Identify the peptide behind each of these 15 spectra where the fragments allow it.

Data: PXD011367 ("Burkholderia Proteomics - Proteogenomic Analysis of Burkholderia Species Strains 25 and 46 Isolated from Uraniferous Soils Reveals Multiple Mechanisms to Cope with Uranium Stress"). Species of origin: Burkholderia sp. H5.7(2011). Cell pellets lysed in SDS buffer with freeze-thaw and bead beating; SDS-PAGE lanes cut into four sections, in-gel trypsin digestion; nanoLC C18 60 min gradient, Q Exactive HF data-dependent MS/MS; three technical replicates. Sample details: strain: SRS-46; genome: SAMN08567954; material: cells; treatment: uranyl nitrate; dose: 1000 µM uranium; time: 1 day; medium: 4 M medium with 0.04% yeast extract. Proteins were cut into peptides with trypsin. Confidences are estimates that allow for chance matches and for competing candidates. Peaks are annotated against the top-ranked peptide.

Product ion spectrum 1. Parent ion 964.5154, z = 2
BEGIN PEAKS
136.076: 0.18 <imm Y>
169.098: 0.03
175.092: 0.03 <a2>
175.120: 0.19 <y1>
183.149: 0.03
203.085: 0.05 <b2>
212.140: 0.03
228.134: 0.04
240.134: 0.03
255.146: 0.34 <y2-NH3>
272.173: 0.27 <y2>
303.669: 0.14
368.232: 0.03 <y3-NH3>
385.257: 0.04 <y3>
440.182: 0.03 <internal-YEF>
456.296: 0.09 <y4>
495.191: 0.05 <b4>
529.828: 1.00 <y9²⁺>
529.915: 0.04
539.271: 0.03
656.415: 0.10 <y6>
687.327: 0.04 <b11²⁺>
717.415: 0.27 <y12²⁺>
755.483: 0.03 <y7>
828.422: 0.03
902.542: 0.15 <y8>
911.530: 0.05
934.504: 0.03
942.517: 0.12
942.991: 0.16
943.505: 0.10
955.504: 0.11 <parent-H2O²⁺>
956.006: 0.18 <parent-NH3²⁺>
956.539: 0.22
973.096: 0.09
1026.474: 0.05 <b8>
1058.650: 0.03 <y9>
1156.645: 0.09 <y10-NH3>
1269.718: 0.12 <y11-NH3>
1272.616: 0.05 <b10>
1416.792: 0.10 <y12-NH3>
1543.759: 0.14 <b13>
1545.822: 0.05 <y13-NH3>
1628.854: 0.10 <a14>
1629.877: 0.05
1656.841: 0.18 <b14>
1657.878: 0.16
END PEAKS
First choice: AMYEFLDRFVTVALPR
Confidence in the match: 99%
Stretches of unproven order: A1-M2, Y3-E4, F5-D7

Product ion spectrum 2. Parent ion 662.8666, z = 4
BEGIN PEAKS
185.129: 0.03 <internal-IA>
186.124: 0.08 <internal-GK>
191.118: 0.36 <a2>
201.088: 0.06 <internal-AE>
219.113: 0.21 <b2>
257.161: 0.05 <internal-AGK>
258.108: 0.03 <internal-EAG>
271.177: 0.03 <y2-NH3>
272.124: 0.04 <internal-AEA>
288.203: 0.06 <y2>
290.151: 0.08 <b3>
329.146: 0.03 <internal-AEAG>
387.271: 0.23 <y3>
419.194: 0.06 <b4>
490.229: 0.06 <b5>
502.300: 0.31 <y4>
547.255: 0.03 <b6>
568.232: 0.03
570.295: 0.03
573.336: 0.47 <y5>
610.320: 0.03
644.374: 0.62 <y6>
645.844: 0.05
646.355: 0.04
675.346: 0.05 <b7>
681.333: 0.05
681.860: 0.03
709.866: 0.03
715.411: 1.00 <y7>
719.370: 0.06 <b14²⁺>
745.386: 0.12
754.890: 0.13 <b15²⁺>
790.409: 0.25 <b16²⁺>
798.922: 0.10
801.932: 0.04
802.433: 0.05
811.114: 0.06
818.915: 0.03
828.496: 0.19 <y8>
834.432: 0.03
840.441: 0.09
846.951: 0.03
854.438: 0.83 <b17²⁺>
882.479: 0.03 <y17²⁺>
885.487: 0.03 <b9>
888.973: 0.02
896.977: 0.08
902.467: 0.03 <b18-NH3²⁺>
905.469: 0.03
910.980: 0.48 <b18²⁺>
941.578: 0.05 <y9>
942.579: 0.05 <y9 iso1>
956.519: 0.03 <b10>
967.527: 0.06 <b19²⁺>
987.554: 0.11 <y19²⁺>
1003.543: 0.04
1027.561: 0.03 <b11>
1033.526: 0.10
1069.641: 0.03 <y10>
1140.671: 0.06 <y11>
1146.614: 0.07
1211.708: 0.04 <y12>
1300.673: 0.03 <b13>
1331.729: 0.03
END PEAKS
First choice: AFAEAGKPIAAIC[Carbamidomethyl]HAAQLLAAADVIR
Confidence in the match: 99%
Stretches of unproven order: A1-F2, P8-I9, I12-C13, I25-R26

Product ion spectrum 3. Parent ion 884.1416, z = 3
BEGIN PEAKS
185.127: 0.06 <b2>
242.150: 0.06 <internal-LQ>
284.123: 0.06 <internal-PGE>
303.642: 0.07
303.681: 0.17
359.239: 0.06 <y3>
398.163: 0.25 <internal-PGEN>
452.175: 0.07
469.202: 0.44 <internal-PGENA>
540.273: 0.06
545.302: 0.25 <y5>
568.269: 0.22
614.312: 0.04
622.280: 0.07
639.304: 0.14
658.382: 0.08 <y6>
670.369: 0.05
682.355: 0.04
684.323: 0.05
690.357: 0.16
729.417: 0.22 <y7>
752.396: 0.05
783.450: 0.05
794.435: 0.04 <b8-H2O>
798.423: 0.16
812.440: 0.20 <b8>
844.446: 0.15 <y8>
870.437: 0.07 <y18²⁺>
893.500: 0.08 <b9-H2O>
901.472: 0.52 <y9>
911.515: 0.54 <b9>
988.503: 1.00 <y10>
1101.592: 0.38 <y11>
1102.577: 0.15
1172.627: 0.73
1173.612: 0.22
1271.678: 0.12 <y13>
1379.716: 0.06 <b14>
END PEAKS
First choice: LALQGSELVPGENAAVISGDALGELAR
Confidence in the match: 90%
Stretches of unproven order: L1-A2, L3-L8, P10-A14, A15-V16, G23-E24, L25-R27

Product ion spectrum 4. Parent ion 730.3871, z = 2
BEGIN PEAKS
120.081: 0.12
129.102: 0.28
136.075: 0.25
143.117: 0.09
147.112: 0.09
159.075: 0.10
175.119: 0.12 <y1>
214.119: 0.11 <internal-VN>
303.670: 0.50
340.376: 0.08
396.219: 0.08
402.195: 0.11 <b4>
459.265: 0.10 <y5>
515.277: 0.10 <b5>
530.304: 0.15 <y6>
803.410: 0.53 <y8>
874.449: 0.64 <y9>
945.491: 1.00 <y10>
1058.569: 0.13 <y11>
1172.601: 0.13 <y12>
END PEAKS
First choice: TSVNLAAC[Carbamidomethyl]IAAAAAR
Confidence in the match: 99%
Stretches of unproven order: T1-V3, C8-I9

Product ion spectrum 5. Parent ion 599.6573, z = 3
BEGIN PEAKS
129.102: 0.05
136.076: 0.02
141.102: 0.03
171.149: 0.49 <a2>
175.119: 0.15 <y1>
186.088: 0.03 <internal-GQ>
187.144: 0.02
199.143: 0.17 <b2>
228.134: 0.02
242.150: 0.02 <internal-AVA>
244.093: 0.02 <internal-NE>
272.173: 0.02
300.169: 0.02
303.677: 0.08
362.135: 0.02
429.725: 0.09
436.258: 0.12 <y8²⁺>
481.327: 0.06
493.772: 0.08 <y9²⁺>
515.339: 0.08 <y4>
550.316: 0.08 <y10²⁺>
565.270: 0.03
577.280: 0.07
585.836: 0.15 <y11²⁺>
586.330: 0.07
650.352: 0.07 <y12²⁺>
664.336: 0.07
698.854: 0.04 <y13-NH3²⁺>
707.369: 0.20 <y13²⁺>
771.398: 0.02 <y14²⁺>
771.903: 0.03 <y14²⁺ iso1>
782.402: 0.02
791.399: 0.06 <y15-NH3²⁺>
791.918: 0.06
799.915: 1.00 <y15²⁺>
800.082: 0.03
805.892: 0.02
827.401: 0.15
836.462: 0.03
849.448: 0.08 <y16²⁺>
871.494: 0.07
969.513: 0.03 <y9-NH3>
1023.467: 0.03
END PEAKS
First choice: VVGQNEAIDAVADAIRR
Confidence in the match: 99%
Stretches of unproven order: A10-D13, A14-R16

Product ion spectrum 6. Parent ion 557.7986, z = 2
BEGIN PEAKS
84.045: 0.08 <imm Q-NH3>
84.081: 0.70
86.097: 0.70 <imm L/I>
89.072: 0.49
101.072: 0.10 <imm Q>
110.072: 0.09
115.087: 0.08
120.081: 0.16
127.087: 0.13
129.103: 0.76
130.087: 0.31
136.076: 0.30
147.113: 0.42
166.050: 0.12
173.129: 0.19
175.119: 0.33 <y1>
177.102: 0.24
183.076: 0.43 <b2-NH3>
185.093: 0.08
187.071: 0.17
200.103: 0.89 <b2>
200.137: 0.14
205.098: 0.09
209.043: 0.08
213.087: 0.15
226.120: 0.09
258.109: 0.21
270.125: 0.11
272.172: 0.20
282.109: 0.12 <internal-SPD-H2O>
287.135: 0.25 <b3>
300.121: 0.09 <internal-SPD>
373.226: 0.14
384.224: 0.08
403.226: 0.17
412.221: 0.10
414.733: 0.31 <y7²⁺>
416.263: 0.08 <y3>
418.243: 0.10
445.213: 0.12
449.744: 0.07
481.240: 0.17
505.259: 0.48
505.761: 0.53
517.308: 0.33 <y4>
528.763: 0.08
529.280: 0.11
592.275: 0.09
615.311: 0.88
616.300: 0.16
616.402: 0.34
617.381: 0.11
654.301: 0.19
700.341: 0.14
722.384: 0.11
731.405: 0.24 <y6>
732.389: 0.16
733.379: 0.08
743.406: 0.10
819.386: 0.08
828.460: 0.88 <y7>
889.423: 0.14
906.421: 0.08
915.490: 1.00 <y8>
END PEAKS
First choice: AQSPDVTLQR
Confidence in the match: 99%
Stretches of unproven order: A1-Q2, D5-V6, L8-Q9

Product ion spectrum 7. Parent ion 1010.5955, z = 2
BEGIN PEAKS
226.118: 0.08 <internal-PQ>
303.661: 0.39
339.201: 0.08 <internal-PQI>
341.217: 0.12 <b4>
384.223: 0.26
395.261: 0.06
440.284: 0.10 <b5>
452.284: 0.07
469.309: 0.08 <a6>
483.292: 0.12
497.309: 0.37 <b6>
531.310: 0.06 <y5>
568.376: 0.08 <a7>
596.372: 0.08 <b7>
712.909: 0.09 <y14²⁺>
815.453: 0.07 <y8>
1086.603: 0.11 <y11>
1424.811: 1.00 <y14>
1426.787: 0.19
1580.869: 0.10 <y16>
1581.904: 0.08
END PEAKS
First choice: IVAGVGVPQISAIANVAEALK
Confidence in the match: 90%
Stretches of unproven order: I1-G4, P8-I10, S11-I13, A14-V16, A17-K21

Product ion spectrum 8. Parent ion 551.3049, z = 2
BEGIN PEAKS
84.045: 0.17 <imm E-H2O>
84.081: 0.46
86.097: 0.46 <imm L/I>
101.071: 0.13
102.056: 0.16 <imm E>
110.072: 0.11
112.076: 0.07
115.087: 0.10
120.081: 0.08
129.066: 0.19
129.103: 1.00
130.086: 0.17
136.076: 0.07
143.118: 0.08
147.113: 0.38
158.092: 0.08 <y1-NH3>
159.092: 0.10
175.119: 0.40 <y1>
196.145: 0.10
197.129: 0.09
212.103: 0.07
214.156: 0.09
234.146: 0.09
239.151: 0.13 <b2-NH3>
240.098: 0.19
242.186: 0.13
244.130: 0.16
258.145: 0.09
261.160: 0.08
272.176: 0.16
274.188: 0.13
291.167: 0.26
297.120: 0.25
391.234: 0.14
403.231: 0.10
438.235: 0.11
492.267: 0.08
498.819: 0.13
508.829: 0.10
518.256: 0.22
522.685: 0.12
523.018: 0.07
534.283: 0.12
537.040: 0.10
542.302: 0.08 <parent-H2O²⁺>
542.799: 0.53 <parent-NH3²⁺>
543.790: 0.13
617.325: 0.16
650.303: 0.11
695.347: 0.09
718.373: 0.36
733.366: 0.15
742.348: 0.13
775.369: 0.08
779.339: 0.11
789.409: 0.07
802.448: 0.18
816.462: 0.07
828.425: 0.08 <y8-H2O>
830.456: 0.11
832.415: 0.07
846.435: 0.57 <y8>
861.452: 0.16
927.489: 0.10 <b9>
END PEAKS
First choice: VRESVLGGER
Confidence in the match: 60%

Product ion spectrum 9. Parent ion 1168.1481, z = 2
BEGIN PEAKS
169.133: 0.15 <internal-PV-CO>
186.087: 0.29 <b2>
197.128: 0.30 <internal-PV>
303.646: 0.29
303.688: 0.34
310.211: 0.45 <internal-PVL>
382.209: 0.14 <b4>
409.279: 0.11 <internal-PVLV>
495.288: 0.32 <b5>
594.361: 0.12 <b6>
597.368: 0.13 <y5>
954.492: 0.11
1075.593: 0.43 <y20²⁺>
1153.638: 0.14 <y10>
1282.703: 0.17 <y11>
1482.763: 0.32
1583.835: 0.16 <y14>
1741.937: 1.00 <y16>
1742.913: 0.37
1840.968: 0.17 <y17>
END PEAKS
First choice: GQPVLVGTTSIENSELLSHLLK
Confidence in the match: 90%
Stretches of unproven order: G1-Q2, P3-V4, G7-T8, T9-I11, N13-L17, S18-K22

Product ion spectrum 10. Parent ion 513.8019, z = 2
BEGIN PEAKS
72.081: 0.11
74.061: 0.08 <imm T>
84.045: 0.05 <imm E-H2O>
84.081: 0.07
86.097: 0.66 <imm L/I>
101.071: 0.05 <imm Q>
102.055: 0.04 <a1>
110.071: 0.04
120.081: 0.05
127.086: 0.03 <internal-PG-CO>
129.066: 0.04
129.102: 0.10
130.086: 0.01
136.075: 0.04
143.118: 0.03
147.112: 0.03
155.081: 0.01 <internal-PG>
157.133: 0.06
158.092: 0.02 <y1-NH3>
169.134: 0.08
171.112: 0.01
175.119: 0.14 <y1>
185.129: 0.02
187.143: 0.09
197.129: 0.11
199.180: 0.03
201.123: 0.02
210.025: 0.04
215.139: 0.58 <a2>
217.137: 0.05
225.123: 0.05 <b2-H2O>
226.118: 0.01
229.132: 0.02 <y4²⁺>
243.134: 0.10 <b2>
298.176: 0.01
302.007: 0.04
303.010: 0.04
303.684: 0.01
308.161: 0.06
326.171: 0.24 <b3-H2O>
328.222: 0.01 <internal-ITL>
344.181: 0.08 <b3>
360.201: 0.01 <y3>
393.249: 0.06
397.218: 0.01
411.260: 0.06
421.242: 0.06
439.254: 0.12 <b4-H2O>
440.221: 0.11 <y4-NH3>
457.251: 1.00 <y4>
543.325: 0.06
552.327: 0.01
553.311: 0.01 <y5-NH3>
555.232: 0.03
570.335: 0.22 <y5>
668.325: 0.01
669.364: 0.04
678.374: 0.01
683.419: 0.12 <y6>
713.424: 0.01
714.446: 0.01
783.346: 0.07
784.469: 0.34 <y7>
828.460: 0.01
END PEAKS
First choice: EITLIPGQR
Confidence in the match: 99%
Stretches of unproven order: E1-I2, G7-Q8

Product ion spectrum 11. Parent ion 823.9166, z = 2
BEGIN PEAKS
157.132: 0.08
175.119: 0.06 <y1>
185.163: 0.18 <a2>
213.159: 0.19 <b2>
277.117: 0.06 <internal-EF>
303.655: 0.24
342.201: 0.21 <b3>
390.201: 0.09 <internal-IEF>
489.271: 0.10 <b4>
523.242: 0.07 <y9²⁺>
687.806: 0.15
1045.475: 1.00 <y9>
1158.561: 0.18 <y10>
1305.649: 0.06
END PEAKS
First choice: VIEFLPTDDDVVER
Confidence in the match: 90%
Stretches of unproven order: V1-I2, P6-E13

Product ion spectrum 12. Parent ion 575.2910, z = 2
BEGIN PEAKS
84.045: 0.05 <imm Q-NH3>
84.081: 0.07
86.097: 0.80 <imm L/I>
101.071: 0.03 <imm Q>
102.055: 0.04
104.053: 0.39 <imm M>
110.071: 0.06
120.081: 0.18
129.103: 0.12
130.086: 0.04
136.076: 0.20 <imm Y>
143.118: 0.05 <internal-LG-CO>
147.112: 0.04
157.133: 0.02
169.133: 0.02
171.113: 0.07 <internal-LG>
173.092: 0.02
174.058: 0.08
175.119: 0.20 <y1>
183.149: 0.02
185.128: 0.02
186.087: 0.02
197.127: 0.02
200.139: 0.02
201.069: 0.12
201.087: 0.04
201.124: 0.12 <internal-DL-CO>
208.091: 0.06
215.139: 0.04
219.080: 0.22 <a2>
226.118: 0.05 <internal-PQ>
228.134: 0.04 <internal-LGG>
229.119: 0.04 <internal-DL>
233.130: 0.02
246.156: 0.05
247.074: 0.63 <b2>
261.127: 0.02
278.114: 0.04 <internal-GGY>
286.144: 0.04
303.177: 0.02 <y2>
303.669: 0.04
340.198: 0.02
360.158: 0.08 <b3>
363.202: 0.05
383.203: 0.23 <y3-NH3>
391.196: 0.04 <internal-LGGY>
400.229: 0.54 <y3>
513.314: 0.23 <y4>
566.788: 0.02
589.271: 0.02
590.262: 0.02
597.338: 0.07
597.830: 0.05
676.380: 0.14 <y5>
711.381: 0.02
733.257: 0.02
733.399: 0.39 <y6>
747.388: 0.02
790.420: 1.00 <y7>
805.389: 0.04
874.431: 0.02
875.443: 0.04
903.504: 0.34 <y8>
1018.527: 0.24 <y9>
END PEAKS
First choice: MDLGGYLPQR
Confidence in the match: 99%
Stretches of unproven order: none

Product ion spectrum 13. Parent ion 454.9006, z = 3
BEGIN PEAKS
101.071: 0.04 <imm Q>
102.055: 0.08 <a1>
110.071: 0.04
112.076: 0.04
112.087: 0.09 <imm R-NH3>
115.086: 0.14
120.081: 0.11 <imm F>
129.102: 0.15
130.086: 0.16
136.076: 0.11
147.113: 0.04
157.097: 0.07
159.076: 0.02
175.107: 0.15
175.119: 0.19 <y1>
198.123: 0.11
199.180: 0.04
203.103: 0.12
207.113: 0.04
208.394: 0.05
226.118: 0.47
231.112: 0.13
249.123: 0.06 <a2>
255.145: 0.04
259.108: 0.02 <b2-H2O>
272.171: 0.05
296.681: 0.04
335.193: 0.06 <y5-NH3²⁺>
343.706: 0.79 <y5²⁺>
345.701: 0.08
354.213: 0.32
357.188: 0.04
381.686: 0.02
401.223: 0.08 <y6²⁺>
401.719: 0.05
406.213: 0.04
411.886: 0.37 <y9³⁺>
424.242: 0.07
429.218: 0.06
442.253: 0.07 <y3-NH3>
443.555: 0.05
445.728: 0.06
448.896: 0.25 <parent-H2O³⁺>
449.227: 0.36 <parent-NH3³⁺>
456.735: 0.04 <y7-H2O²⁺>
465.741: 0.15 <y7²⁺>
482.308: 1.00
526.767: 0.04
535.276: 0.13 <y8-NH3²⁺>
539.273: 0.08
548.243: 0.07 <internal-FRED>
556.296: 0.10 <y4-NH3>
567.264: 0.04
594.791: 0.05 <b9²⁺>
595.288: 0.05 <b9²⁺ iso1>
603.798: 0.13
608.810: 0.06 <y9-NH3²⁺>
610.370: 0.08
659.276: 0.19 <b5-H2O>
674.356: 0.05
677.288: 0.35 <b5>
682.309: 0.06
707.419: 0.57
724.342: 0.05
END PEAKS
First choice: EFREDLNQRR
Confidence in the match: 90%
Stretches of unproven order: F2-R3, L6-R9

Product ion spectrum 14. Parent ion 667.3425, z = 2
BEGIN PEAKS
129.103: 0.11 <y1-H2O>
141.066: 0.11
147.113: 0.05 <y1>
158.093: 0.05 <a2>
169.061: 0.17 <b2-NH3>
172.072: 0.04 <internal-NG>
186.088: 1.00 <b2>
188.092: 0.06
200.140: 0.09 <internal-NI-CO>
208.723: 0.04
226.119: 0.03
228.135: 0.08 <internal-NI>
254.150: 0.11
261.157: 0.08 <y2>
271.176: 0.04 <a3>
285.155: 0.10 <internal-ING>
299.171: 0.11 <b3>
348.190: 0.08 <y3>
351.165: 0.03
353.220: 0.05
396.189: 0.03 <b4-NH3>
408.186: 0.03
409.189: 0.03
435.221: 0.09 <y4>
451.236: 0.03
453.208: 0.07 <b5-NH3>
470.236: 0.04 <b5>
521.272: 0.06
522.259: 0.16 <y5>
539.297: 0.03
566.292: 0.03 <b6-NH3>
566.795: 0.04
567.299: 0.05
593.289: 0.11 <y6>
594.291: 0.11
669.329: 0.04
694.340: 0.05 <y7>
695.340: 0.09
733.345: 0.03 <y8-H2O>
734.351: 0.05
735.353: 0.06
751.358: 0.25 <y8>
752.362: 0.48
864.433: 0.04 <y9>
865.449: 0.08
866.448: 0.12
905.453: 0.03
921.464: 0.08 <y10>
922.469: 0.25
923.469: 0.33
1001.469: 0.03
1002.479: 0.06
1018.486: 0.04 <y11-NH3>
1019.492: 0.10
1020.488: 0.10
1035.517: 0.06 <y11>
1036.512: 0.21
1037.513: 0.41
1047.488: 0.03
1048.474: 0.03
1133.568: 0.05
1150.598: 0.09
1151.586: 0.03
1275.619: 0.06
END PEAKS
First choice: ANINGLGTASSSNK
Confidence in the match: 99%
Stretches of unproven order: A1-N2

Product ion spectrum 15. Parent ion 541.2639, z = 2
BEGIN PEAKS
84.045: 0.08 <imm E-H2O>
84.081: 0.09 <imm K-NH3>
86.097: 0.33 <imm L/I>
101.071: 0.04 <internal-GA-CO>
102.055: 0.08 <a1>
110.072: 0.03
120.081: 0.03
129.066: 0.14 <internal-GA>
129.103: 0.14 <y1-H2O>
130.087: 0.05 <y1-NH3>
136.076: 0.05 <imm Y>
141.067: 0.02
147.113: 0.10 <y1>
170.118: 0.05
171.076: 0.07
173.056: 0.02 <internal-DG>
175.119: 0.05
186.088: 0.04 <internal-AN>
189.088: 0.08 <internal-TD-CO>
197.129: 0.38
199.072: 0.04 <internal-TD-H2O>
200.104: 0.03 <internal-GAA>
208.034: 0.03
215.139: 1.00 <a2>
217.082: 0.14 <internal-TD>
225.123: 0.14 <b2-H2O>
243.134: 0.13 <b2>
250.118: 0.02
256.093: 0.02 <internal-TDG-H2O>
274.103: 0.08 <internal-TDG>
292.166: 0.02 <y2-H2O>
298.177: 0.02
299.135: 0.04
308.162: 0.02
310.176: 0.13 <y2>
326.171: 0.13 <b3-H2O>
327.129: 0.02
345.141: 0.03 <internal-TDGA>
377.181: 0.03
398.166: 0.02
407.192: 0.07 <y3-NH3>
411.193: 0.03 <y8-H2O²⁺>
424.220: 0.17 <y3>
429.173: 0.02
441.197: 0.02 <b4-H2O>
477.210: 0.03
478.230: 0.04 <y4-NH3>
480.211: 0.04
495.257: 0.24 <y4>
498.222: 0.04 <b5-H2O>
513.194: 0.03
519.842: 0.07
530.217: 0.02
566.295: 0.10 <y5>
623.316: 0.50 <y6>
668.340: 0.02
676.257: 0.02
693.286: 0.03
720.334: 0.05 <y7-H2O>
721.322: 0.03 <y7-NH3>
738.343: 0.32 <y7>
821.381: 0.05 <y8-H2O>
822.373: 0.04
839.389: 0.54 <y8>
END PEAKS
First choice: EITDGAANYK
Confidence in the match: 99%
Stretches of unproven order: E1-I2